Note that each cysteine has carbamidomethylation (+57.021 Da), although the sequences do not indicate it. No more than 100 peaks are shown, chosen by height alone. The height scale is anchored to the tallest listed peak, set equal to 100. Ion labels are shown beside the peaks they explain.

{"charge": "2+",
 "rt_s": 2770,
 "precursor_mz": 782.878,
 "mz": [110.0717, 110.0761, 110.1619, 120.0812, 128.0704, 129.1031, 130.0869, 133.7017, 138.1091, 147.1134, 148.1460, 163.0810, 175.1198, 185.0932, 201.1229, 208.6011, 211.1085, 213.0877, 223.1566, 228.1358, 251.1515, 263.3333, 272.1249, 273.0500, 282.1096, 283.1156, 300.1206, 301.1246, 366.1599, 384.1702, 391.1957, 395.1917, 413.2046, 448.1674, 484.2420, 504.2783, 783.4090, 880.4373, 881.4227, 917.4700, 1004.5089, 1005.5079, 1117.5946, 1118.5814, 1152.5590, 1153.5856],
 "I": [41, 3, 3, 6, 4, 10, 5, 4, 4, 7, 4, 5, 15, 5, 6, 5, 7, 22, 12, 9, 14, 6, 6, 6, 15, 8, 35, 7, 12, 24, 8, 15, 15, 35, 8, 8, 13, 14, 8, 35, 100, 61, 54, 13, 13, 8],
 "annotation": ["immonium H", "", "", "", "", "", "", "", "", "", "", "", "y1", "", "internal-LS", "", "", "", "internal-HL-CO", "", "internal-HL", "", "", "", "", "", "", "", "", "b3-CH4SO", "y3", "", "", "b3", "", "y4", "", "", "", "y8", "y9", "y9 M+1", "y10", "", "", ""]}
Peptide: M(ox)YHLSGNEIISER
Reliability: 99%
PTMs: oxidation on M1
Molecular formula: C66H105N19O23S
Backbone bonds with an ion: 6 of 12
Precursor neutral mass: 1563.741 Da

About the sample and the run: The sample was obtained from Homo sapiens. The enzyme used for digestion was trypsin. These are HCD spectra.